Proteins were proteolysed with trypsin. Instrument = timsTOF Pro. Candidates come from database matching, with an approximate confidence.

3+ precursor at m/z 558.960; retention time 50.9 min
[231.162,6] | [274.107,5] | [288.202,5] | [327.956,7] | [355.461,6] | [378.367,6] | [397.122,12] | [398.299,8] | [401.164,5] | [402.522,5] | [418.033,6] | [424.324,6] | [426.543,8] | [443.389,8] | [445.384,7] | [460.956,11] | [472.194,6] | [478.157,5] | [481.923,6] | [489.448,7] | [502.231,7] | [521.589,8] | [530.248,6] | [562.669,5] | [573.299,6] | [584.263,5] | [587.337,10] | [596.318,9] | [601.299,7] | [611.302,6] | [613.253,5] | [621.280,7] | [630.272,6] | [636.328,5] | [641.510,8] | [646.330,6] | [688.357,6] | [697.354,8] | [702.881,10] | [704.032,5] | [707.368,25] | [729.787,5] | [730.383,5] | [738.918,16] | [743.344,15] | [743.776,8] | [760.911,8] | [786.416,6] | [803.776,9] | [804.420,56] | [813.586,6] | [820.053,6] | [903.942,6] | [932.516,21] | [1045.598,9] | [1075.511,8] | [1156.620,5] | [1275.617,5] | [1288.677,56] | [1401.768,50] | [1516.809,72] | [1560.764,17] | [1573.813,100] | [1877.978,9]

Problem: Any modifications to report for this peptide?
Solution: No.

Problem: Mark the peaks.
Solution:
636.328 → y6
707.368 → y7 +A
804.420 → y8 +P
932.516 → y9 +K
1045.598 → y10 +I
587.337 → y11++ +Q
1288.677 → y12 +D
1401.768 → y13 +L
1516.809 → y14 +D
1573.813 → y15 +G
274.107 → b3 +TGD
630.272 → b6 +LDQ
743.344 → b7 +I
786.416 → y8-H2O
1156.620 → y11-NH3
613.253 → b6-NH3
401.164 → internal-GDLD
601.299 → internal-PAFGEV

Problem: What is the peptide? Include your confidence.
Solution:
1. TGDLDQIKPAFGEVGK (confidence 99%)

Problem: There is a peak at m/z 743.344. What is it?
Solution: Identity of m/z 743.344: b7 - the first 7 residues (TGDLDQI), charge 1+.